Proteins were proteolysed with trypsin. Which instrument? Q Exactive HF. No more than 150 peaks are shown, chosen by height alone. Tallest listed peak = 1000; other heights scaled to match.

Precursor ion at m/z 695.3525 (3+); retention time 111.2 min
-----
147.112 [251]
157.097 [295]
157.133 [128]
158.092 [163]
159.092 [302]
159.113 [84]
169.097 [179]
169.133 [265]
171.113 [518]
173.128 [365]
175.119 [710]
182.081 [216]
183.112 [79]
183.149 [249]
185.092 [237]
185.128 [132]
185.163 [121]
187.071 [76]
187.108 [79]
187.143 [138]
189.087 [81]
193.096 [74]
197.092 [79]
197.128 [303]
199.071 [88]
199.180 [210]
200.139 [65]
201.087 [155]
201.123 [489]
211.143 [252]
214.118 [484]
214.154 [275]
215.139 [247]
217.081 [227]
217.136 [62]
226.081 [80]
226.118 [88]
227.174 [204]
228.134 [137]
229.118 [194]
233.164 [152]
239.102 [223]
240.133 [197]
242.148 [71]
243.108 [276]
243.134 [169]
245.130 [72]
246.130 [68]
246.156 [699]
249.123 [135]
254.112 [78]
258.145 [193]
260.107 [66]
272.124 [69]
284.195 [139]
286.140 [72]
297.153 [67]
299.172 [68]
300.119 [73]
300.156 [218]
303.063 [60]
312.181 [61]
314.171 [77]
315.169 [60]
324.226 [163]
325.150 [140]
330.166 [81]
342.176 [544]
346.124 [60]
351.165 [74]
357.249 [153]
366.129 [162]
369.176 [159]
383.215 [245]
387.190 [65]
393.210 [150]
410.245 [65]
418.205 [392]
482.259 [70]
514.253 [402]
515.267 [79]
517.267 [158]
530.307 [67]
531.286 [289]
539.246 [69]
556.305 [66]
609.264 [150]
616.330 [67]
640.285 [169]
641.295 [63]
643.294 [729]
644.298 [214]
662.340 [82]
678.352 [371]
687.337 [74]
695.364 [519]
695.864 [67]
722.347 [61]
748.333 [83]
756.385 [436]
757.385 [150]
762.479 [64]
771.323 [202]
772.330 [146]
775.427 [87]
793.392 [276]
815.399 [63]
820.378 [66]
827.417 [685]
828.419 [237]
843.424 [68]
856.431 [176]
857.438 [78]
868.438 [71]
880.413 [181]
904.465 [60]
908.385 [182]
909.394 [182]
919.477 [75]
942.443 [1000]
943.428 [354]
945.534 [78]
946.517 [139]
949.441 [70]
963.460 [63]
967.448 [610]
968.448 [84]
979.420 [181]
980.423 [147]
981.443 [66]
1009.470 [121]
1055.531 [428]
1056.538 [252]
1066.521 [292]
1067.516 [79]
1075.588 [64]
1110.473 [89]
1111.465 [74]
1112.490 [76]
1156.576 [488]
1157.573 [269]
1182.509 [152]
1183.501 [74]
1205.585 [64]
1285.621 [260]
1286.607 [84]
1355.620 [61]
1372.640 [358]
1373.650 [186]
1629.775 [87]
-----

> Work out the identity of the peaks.
158.092 -> y1-NH3, 175.119 -> y1, 197.092 -> b2-NH3, 214.118 -> b2, 240.133 -> int(IGS-H2O), 258.145 -> int(IGS), 299.172 -> int(QIG), 300.156 -> int(LDA), 312.181 -> y2, 314.171 -> int(AIE), 325.150 -> b3-NH3, 330.166 -> int(LSE), 342.176 -> b3, 383.215 -> y3, 514.253 -> y4, 643.294 -> y5, 644.298 -> y5 13C, 756.385 -> y6, 757.385 -> y6 13C, 815.399 -> y15(2+), 827.417 -> y7, 828.419 -> y7 13C, 942.443 -> y8, 1055.531 -> y9, 1056.538 -> y9 13C, 1156.576 -> y10, 1157.573 -> y10 13C, 1285.621 -> y11, 1355.620 -> y12-NH3, 1372.640 -> y12, 1373.650 -> y12 13C, 1629.775 -> y15

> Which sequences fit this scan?
- VNQIGSLSETLDAIEMAHR, 99%